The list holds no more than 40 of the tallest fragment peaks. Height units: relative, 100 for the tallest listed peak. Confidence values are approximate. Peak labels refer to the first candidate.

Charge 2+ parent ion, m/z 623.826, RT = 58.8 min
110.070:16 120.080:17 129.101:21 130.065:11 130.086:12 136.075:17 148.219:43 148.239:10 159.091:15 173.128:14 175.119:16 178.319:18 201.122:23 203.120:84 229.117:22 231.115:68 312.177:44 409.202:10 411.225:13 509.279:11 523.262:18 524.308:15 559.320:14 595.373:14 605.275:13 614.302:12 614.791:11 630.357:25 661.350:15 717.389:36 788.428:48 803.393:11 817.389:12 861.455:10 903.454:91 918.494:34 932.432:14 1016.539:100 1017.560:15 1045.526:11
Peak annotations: y1 at 175.119, internal ID-CO at 201.122, a2 at 203.120, internal ID at 229.117, b2 at 231.115, y5 at 559.320, y6 at 630.357, y7 at 717.389, y8 at 788.428, y9 at 903.454, y10 at 1016.539
Best hit: MVIDASAALEAR 99%
Modified residues: none; Formula: C52H91N15O18S; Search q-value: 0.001; From protein: Serine/arginine repetitive matrix protein 2 (FGENESH: predicted gene_7.178, A0A0K3CH58); Precursor neutral mass: 1245.637 Da; Residues whose order the peaks leave open: M1-V2, A8-A11

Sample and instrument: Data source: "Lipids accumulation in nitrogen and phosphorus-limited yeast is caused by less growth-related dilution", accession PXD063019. Organisms in this study: Yarrowia lipolytica and Rhodotorula toruloides. The sample: strain: IFO0880; material: cells; method: label-free data-dependent acquisition, Orbitrap Fusion Lumos. Digestion enzyme: trypsin. Fragmentation mode: HCD.